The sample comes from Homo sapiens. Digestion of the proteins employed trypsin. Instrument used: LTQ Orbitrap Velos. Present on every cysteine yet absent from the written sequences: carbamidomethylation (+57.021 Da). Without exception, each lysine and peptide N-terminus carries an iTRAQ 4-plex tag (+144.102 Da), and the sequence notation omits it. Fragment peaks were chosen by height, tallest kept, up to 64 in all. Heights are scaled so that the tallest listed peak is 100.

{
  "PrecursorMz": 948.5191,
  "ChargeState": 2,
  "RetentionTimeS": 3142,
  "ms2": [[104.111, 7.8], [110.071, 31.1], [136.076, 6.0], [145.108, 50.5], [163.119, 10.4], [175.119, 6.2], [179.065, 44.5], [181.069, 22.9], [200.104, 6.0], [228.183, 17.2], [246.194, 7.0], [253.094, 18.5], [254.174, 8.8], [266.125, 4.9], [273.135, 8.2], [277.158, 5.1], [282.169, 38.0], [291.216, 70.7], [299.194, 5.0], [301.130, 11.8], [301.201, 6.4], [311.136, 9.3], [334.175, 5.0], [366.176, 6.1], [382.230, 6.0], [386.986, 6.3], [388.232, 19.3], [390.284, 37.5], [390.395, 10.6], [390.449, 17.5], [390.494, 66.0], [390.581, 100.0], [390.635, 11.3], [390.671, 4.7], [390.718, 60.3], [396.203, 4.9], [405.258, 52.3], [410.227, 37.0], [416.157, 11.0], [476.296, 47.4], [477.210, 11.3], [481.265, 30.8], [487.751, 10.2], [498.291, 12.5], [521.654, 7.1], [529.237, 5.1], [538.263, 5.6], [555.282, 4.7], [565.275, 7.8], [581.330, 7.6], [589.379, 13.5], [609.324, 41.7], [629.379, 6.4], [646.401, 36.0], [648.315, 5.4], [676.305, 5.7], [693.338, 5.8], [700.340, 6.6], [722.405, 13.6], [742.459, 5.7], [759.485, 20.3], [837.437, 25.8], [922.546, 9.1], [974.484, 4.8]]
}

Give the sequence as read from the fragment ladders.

The neutral mass calculated from the precursor m/z 948.5191 and charge 2+ is 1895.024 Da.

y series, C-terminal end first, starting from the mass of water plus a proton (19.018):
y1 291.216: +272.198 = K(+144.10)
y2 405.258: +114.042 = N
y3 476.296: +71.038 = A
y4 589.379: +113.083 = L/I
y5 646.401: +57.022 = G
y6 759.485: +113.084 = L/I
y7 922.546: +163.061 = Y
Interval from the last y ion to the full peptide (MH+): 973.48 = a gap (residues unknown)

Start at 1.007 (a proton) and follow the b series from the N-terminus:
b1 282.169: +281.162 = H with the terminal +144.10
b2 410.227: +128.058 = Q
b3 481.265: +71.038 = A
b4 609.324: +128.059 = Q
b5 722.405: +113.081 = L/I
b6 837.437: +115.032 = D

Given the precursor mass, the b ion at 837.437 and the y ion at 922.546 break bonds that are 137.06 apart: H

Match: HQAQIDHYLGLANK, calculated mass 1895.026 Da. Telling L from I takes more than these masses.

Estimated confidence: secure
Assigned peaks:
y1: 291.216
y2: 405.258
y3: 476.296
y4: 589.379
y5: 646.401
y6: 759.485
y7: 922.546
b1: 282.169
b2: 410.227
b3: 481.265
b4: 609.324
b5: 722.405
b6: 837.437
b7(2+): 487.751
y2-NH3: 388.232
y5-NH3: 629.379
y6-NH3: 742.459
a1: 254.174
a2: 382.230
a4: 581.330
internal QA: 200.104
internal DH: 253.094
internal HY-CO: 273.135
internal HY: 301.130
internal YLG: 334.175
internal IDH: 366.176
internal DHY: 416.157
immonium H: 110.071
immonium Y: 136.076
tag ion: 145.108